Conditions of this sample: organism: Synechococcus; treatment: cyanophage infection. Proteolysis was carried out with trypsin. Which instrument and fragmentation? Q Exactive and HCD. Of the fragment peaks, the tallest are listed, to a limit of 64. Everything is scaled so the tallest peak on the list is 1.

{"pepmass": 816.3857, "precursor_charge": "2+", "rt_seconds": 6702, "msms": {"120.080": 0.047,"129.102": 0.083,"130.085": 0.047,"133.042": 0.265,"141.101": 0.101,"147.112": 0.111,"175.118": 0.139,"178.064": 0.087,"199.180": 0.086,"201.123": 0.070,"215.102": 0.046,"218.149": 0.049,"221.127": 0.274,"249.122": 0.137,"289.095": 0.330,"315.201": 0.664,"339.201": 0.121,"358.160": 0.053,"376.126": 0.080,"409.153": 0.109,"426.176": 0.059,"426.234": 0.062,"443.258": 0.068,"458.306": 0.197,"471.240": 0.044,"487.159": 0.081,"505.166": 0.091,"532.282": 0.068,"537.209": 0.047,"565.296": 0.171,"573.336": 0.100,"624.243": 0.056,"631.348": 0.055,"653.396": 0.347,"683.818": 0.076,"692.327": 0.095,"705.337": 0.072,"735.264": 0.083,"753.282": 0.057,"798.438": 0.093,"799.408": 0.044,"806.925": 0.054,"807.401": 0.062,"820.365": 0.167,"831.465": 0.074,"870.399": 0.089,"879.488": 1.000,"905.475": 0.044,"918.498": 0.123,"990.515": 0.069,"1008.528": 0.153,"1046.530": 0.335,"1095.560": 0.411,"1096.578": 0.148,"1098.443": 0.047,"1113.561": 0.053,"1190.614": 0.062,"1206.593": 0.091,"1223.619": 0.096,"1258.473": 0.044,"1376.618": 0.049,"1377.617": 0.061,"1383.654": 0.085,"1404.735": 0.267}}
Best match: TFC[Carbamidomethyl]QN[Deamidated]EPTPLQPAK - 95%
Formula: C71H110N18O24S
Mass error: -5.7 ppm
Explained intensity: 40%
Bonds covered: 8 of 13
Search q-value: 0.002
Precursor neutral mass: 1630.757 Da
Residues whose order the peaks leave open: T1-F2, N5-T8, P9-L10
Interpreted peaks: {"F immonium": 120.080, "y1-18": 129.102, "y1-17": 130.085, "C(cam) immonium": 133.042, "y1": 147.112, "y2-17": 201.123, "y2": 218.149, "a2": 221.127, "b2": 249.122, "y3": 315.201, "int(PLQ)": 339.201, "b3": 409.153, "y4-17": 426.234, "y4": 443.258, "b4": 537.209, "y6": 653.396, "y12-17^2": 683.818, "y12^2": 692.327, "y10": 1095.560, "y11-17": 1206.593, "y11": 1223.619, "y12": 1383.654}